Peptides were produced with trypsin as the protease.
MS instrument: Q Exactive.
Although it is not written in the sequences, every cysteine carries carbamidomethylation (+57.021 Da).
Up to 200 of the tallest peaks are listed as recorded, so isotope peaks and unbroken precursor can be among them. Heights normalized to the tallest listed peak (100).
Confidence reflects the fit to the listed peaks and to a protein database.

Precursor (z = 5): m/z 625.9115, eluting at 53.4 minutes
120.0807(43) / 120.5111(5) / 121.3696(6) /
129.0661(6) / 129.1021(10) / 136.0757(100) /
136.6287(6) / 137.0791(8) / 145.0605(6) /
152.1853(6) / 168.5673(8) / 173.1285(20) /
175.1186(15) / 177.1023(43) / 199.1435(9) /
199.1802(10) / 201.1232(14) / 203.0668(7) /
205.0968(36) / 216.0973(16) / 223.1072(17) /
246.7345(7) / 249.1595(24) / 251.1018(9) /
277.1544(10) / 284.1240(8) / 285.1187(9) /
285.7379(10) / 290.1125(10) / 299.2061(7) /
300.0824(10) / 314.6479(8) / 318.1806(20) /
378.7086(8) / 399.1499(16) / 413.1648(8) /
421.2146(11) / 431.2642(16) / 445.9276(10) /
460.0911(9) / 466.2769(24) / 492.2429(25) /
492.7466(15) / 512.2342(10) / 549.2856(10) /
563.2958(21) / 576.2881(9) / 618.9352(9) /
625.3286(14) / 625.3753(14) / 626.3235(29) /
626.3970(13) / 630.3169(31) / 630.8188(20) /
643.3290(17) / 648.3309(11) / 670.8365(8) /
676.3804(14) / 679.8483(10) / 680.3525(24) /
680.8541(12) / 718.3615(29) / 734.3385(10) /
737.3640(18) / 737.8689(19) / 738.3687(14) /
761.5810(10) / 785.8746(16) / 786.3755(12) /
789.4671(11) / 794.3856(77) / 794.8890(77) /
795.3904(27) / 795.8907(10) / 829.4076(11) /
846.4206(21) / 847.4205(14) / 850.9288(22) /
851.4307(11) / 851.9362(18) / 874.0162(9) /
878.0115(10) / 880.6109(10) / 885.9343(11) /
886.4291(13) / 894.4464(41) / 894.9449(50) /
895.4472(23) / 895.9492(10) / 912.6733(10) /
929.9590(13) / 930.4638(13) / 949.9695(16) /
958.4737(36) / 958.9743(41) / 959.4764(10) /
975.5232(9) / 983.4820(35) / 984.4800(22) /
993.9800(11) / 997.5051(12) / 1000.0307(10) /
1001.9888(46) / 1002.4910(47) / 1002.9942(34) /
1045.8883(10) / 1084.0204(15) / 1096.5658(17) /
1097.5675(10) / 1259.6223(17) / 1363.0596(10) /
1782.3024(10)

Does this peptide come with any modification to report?
No, none to report.

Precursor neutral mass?
Evaluating 5 × (m/z − 1.00728) gives 3124.521 Da.

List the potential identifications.
  GFIIDDSVLYSGASLNDVYLHQHDKYR (confident)

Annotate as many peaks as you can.
136.0757 imm(Y), 794.8890 y12²⁺+i, 794.3856 y12²⁺, 894.9449 y14²⁺+i, 1002.4910 y17²⁺+i, 1001.9888 y17²⁺, 177.1023 a2, 120.0807 imm(F), 894.4464 y14²⁺, 958.9743 y16²⁺+i, 205.0968 b2, 958.4737 y16²⁺, 983.4820 y7, 1002.9942 y17²⁺+2i, 630.3169 y9²⁺, 718.3615 y5, 795.3904 y12²⁺+2i, 492.2429 y7²⁺, 249.1595 internal LY-CO, 466.2769 y3, 895.4472 y14²⁺+2i, 850.9288 y13²⁺, 984.4800 y7+i, 846.4206 y6, 563.2958 y4-H2O, 630.8188 y9²⁺+i, 318.1806 b3, 173.1285 internal SL-CO, 737.8689 y11²⁺+i, 851.9362 y13²⁺+2i, 737.3640 y11²⁺, 1096.5658 y8, 223.1072 internal YS-CO, 1259.6223 y9, 431.2642 b4, 785.8746 y12-NH3²⁺, 216.0973 internal SGA, 175.1186 y1, 492.7466 y7²⁺+i, 201.1232 internal SL, 738.3687 y11²⁺+2i, 847.4205 y6+i, 930.4638 y15²⁺+i, 929.9590 y15²⁺, 886.4291 y14-NH3²⁺+i, 786.3755 y12-NH3²⁺+i, 851.4307 y13²⁺+i, 885.9343 y14-NH3²⁺, 829.4076 b8-H2O, 277.1544 internal LY, 679.8483 y10²⁺, 959.4764 y16²⁺+2i, 1097.5675 y8+i, 895.9492 y14²⁺+3i, 795.8907 y12²⁺+3i, 251.1018 internal YS, 137.0791 imm(Y)+i, 203.0668 internal DS, 129.0661 internal GA, 145.0605 internal SG